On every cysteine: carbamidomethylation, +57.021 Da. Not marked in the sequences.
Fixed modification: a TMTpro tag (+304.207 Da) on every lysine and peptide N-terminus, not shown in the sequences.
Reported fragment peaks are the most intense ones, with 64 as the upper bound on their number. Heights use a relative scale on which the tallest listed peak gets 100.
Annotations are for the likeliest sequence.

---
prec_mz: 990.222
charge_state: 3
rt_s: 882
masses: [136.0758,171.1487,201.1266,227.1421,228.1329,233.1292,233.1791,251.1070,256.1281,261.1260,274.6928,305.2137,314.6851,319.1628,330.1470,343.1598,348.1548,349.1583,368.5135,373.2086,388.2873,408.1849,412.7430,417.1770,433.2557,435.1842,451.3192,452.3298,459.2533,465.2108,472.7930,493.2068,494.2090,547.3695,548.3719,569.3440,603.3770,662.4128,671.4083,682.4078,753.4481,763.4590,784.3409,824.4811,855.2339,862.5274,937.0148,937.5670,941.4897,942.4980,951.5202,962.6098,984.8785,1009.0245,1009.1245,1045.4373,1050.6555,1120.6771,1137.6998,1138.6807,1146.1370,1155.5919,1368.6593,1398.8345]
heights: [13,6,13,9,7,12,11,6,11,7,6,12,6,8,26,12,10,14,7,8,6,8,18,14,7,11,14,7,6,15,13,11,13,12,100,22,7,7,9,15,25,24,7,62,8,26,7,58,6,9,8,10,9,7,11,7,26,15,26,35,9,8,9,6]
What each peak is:
451.3192: y1
548.3719: y2
274.6928: y2(2+)
662.4128: y3
763.4590: y4
862.5274: y5
682.4078: b3
753.4481: b4
824.4811: b5
937.5670: b6
1050.6555: b7
1137.6998: b8
472.7930: y6-NH3(2+)
330.1470: int SPY-H2O
348.1548: int SPY
373.2086: int TTAV
435.1842: int SPYS
136.0758: imm. Y
305.2137: tag ion
Likeliest peptide: YTIAALLSPYSYSTTAVVTNPK - firm, 99%
Mods: only the fixed ones | Explained intensity: 51% | Protein match: Transthyretin (TTR, P02766) | Species: Homo sapiens | Measured neutral mass: 2967.644 Da

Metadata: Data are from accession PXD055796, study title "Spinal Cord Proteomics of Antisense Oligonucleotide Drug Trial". The sample originates from Homo sapiens. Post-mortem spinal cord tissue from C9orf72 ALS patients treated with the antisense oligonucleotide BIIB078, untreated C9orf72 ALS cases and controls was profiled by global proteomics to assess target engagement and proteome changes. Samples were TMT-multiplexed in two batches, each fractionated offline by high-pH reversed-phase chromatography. The sample: run type: fraction series; material: spinal cord tissue; extract: high-pH reversed-phase peptide fraction; fraction: 54. Protein digestion was performed with trypsin. Recorded with HCD fragmentation (instrument: Orbitrap Astral).